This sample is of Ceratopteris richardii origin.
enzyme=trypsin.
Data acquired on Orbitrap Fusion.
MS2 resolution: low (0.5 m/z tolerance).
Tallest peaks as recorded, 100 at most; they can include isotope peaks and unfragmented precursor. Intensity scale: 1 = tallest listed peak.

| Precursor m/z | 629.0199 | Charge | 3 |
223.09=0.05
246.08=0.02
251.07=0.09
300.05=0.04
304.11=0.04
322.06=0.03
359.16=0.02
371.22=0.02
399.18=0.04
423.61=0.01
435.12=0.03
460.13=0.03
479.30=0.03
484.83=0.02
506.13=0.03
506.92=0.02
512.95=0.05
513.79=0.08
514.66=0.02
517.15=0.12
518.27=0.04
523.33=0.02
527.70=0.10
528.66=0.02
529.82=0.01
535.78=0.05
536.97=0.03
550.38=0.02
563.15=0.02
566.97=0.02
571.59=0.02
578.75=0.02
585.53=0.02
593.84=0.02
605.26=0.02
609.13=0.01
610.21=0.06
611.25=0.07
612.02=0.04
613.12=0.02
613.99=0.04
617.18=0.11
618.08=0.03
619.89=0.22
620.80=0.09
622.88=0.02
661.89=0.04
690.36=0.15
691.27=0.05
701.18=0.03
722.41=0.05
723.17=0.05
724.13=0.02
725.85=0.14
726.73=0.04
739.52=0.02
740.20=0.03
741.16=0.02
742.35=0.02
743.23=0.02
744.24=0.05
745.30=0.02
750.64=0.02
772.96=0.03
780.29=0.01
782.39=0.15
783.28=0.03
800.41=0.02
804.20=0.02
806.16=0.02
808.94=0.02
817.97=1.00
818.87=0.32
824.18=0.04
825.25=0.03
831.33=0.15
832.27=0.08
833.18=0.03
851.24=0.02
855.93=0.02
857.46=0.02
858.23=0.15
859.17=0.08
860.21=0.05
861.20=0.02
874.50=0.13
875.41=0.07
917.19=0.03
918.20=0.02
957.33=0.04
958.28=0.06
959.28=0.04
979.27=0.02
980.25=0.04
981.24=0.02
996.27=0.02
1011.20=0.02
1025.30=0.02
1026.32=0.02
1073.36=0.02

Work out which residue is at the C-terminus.
That is arginine (R).

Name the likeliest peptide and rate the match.
HIALAGPAEGHPTFVLVR
P(correct): 99%

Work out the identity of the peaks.
831.33 y(7), 661.89 y(12)++, 690.36 y(13)++, 725.85 y(14)++, 782.39 y(15)++, 817.97 y(16)++, 874.50 y(17)++, 251.07 b(2), 435.12 b(4), 527.70 b(11)++, 832.27 y(7) isotope

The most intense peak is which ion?
Peak m/z 817.97 -> y(16)++: the last 16 residues (ALAGPAEGHPTFVLVR), charge 2+.

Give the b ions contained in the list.
b2, b4 and b11.

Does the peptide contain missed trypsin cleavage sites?
No, none.

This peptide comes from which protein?
NmrA-like domain-containing protein (KP509_07G010700, A0A8T2UIE2), residues 19 to 36 (shared; other genes: 1).